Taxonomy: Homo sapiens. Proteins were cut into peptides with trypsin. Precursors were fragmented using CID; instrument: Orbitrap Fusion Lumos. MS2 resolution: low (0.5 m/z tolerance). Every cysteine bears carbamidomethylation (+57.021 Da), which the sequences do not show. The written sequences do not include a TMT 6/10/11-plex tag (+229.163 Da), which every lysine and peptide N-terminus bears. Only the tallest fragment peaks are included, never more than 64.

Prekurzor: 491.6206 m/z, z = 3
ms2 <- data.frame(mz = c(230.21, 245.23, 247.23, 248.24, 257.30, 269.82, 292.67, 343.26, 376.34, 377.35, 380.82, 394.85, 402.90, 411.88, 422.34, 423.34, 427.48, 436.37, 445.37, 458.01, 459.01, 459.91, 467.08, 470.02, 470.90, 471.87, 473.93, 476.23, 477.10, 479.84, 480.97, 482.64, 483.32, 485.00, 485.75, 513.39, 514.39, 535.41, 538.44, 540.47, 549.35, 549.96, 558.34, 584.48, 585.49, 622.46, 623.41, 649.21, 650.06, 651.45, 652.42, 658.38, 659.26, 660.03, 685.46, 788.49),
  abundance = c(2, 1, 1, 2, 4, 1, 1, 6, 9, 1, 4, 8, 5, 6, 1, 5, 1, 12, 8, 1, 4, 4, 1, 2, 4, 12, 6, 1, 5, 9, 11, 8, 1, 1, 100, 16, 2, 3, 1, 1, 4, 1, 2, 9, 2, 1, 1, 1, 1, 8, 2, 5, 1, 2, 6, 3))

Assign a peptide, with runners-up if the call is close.
1. NHGIHTAHK | 0.99

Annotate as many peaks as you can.
ion	m/z
y1	376.34
y2	513.39
y2²⁺	257.30
y3	584.48
y4	685.46
y4²⁺	343.26
y5²⁺	411.88
b4	651.45
b5	788.49
b5²⁺	394.85
b6²⁺	445.37
b7²⁺	480.97
b8²⁺	549.35
b6-H2O²⁺	436.37
b7-H2O²⁺	471.87
p-H2O³⁺	485.75
y1 M+1	377.35
y2 M+1	514.39
y3 M+1	585.49
b4 M+1	652.42

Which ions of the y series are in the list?
y1, y2, y3, y4 and y5.

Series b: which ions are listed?
b4, b5, b6, b7 and b8.